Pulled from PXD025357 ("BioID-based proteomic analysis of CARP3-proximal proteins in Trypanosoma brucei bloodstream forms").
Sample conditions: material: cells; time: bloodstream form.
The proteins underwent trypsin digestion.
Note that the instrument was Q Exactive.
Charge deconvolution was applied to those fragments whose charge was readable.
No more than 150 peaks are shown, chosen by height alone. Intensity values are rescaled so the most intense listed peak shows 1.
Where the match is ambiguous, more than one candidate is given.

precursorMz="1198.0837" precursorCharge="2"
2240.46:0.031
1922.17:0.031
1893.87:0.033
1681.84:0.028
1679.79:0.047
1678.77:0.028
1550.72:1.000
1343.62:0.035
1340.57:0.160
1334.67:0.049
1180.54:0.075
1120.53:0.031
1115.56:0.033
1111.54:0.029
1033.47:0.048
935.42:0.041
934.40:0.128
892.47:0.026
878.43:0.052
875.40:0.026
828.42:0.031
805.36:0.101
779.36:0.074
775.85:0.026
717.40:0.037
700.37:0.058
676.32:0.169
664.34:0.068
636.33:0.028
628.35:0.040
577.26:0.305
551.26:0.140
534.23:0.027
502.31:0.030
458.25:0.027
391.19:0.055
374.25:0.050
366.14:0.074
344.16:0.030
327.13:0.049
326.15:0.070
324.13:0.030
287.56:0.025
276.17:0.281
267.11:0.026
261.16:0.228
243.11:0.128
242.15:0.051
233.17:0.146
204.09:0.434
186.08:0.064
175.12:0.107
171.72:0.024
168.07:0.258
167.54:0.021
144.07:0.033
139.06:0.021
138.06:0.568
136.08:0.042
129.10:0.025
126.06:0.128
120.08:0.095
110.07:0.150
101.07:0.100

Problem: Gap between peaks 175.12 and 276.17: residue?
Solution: Measured gap 101.05 versus residue mass 101.05: a match to threonine (T).

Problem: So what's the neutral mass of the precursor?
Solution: Take the m/z, subtract 1.00728, multiply what remains by 2, and you get 2394.153 Da.

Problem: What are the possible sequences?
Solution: FLLQNTQPIC[Carbamidomethyl]FVEEVGEDTR, 99%

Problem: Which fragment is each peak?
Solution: y13 = 1550.72 | y5 = 577.26 | y2 = 276.17 | b2 = 261.16 | y6 = 676.32 | y11 = 1340.57 | a2 = 233.17 | y8 = 934.40 | internal QN = 243.11 | y1 = 175.12 | y7 = 805.36 | imm. Q = 101.07 | imm. F = 120.08 | y10 = 1180.54 | internal QNT-H2O = 326.15 | b6-NH3 = 700.37 | y3 = 391.19 | internal LQ = 242.15 | b3 = 374.25 | y9 = 1033.47 | b6 = 717.40 | y19-H2O^2 = 1115.56 | y16 = 1893.87 | b7-NH3 = 828.42 | b4 = 502.31 | internal QNT = 344.16 | y14 = 1678.77 | y13^2 = 775.85